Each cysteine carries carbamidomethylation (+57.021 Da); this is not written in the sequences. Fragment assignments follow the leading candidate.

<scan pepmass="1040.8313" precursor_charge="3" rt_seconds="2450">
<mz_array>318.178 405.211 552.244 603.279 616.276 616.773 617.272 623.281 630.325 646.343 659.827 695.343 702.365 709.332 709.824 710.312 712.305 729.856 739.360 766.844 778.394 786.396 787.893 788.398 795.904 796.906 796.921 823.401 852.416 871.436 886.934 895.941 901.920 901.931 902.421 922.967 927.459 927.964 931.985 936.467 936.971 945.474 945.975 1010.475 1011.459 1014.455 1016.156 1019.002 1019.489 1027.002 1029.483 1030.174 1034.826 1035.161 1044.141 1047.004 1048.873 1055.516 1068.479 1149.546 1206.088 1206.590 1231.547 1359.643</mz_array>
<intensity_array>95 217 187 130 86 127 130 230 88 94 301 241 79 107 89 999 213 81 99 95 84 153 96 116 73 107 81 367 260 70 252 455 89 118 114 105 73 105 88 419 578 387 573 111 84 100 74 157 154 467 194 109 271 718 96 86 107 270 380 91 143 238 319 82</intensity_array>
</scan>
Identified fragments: y7 at 710.312, precursor-NH3^3 at 1035.161, b18-NH3^2 at 936.971, b18^2+i at 945.975, b19^2 at 1027.002, b17^2 at 895.941, b18-H2O^2 at 936.467, b18^2 at 945.474, y11 at 1068.479, y8 at 823.401, y12 at 1231.547, b12^2 at 659.827, precursor-H2O^3 at 1034.826, b20^2 at 1055.516, b16^2 at 852.416, b17-H2O^2 at 886.934, b13^2 at 695.343, b23^2+i at 1206.590, y6 at 623.281, y4 at 405.211, y5 at 552.244, b15-H2O^2 at 786.396, b23^2 at 1206.088, b11^2 at 603.279, y12^2+2i at 617.272, y12^2+i at 616.773, b7 at 788.398, y18^2+i at 902.421, y14^2 at 709.332, y3 at 318.178, b22^2 at 1149.546, y18^2 at 901.920, b5 at 630.325, y12^2 at 616.276, b20-NH3^2 at 1047.004, y10 at 1011.459, b14-H2O^2 at 729.856
Likeliest peptide: LKEQMASMTANIASLNSVYGGMLSAM(+15.99)SNKG (confidence 99%)
Elemental formula: C129H218N36O45S4; Monoisotopic mass: 3119.4760 Da; Error: -1.2 ppm; Share of listed intensity explained: 78%; Backbone bonds with an ion: 16 of 29; Source protein: GldL (BB050_00768, A0A1G5KD82); Protein positions: 186-215; Neutral mass: 3119.472 Da

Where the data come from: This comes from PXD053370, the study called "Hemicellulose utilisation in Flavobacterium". Sample species: Flavobacterium sp. F52. Experimental condition: strain: DSM2064 (UW101); material: whole cells; medium: minimal A medium with glucose. Proteins were cut into peptides with trypsin. Measurements were performed with Orbitrap Fusion as the instrument.